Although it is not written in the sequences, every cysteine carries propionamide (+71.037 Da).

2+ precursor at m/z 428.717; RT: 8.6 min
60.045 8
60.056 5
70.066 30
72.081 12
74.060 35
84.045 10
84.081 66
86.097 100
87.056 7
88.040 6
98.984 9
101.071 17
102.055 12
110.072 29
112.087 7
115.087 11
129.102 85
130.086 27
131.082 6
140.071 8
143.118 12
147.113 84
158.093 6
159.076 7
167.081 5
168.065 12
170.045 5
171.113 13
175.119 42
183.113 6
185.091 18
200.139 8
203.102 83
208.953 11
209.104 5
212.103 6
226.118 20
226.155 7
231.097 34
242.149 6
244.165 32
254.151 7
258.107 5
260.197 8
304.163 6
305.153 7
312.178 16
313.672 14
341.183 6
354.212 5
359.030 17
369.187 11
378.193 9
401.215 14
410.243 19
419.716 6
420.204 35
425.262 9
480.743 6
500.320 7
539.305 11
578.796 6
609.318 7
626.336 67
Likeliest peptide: TESNIHR, probability 0.99
Modified residues: none; Elemental formula: C34H57N13O13; Theoretical neutral mass: 855.4199 Da; Share of listed intensity explained: 46%; Bond coverage: 6 of 6; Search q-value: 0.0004; Protein: Pigment epithelium-derived factor (SERPINF1, Q95121); Location: 98-104
Marked peaks: 86.097 (Imm-L/I), 203.102 (a2), 626.336 (y5), 175.119 (y1), 74.060 (a1), 420.204 (prec-NH3++), 231.097 (b2), 110.072 (Imm-H), 312.178 (y2), 313.672 (y5++), 102.055 (Imm-E), 539.305 (y4), 369.187 (y6-H2O++), 84.045 (Imm-E-H2O), 425.262 (y3), 378.193 (y6++), 60.045 (Imm-S), 87.056 (Imm-N), 112.087 (Imm-R-NH3), 158.093 (y1-NH3), 419.716 (prec-H2O++)

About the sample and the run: Organism of origin: Bos taurus. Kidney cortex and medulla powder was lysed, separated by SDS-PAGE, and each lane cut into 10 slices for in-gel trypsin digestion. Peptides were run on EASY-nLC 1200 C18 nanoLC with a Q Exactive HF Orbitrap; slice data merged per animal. Experimental condition: strain: German Holstein; material: kidney cortex and medulla; medium: total mixed ration, 15% crude protein. Enzymatic digestion was performed using trypsin. The experiment used Q Exactive HF as its mass spectrometer.